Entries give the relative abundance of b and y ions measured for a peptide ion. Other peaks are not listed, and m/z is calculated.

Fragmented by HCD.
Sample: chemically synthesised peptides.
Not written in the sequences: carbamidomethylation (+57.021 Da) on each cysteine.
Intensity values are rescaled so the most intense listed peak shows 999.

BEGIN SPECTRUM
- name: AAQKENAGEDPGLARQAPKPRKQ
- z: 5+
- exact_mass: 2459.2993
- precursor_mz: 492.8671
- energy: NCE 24
"m/e","rel. int.","Annotation"
"143.0815","180","b2"
"147.0764","20","y1"
"271.1401","20","b3"
"321.6639","30","b6^2"
"357.1825","40","b7^2"
"450.6090","10","y12^3"
"482.9599","999","y13^3"
"507.7280","20","b10^2"
"521.3022","150","y14^3"
"528.3253","50","y4"
"564.3164","140","y15^3"
"583.3236","549","y16^3"
"607.0026","110","y17^3"
"642.3206","60","b6"
"645.0169","20","y18^3"
"675.4099","20","y12^2"
"688.0311","40","y19^3"
"713.3577","20","b7"
"723.9362","80","y13^2"
"730.7294","20","y20^3"
"781.4497","20","y14^2"
END SPECTRUM

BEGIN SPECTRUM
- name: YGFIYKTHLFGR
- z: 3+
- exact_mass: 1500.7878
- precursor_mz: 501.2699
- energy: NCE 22
"m/e","rel. int.","Annotation"
"221.0921","260","b2"
"232.1404","20","y2"
"246.6501","20","y4^2"
"315.1795","50","y5^2"
"365.7034","40","y6^2"
"368.1605","240","b3"
"379.2088","180","y3"
"429.7509","90","y7^2"
"481.2445","60","b4"
"492.2929","170","y4"
"505.7584","130","b8^2"
"511.2825","769","y8^2"
"562.3004","80","b9^2"
"567.8246","729","y9^2"
"629.3518","40","y5"
"635.8346","10","b10^2"
"641.3588","699","y10^2"
"669.8695","999","y11^2"
"730.3995","70","y6"
"1010.5094","20","b8"
"1021.5578","20","y8"
END SPECTRUM

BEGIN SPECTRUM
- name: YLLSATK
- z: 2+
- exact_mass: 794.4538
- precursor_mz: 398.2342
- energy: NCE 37
"m/e","rel. int.","Annotation"
"147.1128","519","y1"
"248.1605","999","y2"
"277.1547","140","b2"
"319.1976","440","y3"
"406.2296","789","y4"
"519.3137","609","y5"
"632.3978","180","y6"
END SPECTRUM

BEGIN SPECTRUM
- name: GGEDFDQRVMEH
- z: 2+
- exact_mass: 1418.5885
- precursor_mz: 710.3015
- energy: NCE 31
"m/e","rel. int.","Annotation"
"115.0502","30","b2"
"156.0768","999","y1"
"244.0928","50","b3"
"285.1194","90","y2"
"359.1198","60","b4"
"400.1976","30","y6^2"
"416.1598","50","y3"
"453.1910","20","b8^2"
"531.2453","80","y8^2"
"588.7587","50","y9^2"
"621.2151","20","b6"
"653.2800","40","y10^2"
"671.3293","40","y5"
"799.3879","100","y6"
"905.3748","40","b8"
"914.4149","100","y7"
"1004.4432","40","b9"
"1061.4833","50","y8"
"1135.4836","80","b10"
"1176.5103","40","y9"
"1264.5262","240","b11"
END SPECTRUM

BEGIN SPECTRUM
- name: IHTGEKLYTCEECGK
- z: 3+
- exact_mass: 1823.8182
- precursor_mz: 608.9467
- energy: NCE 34
"m/e","rel. int.","Annotation"
"147.1128","320","y1"
"204.1343","290","y2"
"251.1503","999","b2"
"333.6821","60","b6^2"
"352.1979","90","b3"
"364.1649","629","y3"
"391.6440","30","y6^2"
"493.2075","240","y4"
"538.2620","80","b5"
"622.2501","200","y5"
"644.2890","130","y10^2"
"666.3569","80","b6"
"737.3210","120","y12^2"
"782.2808","460","y6"
"787.8449","380","y13^2"
"856.3743","80","y14^2"
"883.3284","599","y7"
"1046.3917","529","y8"
"1159.4758","250","y9"
END SPECTRUM